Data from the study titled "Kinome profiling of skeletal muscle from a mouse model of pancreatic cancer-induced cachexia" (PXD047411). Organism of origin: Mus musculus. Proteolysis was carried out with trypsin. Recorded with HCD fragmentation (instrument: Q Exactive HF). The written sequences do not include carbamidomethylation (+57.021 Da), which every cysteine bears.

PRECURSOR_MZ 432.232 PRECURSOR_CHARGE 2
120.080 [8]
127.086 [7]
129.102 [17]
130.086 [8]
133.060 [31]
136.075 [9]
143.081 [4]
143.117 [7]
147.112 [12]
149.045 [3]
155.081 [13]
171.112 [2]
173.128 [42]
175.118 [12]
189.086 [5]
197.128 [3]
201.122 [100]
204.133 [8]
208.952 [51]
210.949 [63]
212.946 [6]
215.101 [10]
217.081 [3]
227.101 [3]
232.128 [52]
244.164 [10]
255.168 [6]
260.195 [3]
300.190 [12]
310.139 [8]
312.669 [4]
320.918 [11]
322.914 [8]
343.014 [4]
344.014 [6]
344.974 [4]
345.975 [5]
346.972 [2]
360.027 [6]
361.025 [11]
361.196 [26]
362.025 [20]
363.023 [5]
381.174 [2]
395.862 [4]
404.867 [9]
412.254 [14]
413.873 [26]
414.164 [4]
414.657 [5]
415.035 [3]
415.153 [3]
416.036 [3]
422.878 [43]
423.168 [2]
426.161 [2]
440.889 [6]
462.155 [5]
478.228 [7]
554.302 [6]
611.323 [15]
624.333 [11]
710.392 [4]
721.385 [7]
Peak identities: 129.10 is y1-H2O, 130.09 is y1-NH3, 143.08 is b2, 147.11 is y1, 244.16 is y2, 312.67 is y6++, 361.20 is y7++, 412.25 is y4, 624.33 is y6, 721.39 is y7
Candidates: {"AAPPDPAPK": 0.70}
Neutral mass: 862.449 Da